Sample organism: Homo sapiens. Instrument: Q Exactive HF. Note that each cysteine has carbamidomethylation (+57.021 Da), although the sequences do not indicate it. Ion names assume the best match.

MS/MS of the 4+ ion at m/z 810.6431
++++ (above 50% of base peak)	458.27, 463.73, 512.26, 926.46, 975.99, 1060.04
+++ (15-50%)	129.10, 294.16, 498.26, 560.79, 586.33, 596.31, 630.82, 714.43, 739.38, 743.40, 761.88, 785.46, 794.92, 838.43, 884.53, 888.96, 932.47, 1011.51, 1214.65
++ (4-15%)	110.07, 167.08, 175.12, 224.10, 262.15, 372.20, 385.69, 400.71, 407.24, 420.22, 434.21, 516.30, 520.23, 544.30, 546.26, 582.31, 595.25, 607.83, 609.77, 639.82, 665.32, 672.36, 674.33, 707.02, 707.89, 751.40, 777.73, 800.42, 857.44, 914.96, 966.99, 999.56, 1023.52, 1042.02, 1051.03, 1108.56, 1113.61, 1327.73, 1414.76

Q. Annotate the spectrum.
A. 175.12 is y1 | 262.15 is y2 | 458.27 is y4 | 586.33 is y5 | 714.43 is y6 | 785.46 is y7 | 884.53 is y8 | 999.56 is y9 | 1113.61 is y10 | 1214.65 is y11 | 607.83 is y11(2+) | 1327.73 is y12 | 1414.76 is y13 | 707.89 is y13(2+) | 751.40 is y14(2+) | 794.92 is y15(2+) | 838.43 is y16(2+) | 888.96 is y17(2+) | 932.47 is y18(2+) | 975.99 is y19(2+) | 1011.51 is y20(2+) | 1060.04 is y21(2+) | 707.02 is y21(3+) | 1108.56 is y22(2+) | 739.38 is y22(3+) | 294.16 is b3 | 407.24 is b4 | 544.30 is b5 | 672.36 is b6 | 743.40 is b7 | 372.20 is b7(2+) | 800.42 is b8 | 400.71 is b8(2+) | 857.44 is b9 | 609.77 is b12(2+) | 966.99 is y19-18(2+) | 1051.03 is y21-18(2+) | 420.22 is b9-18(2+) | 926.46 is b10-98 | 463.73 is b10-98(2+) | 1023.52 is b11-98 | 512.26 is b11-98(2+) | 560.79 is b12-98(2+) | 596.31 is b13-98(2+) | 639.82 is b14-98(2+) | 129.10 is a2 | 516.30 is a5 | 110.07 is H immonium

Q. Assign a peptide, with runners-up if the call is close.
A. GVHIHQAGGS[Phospho]PPASSTSSSSLTNDVAKQPVSR (0.99)

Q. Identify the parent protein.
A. Regulatory-associated protein of mTOR (RPTOR, Q8N122), residues 868 to 899.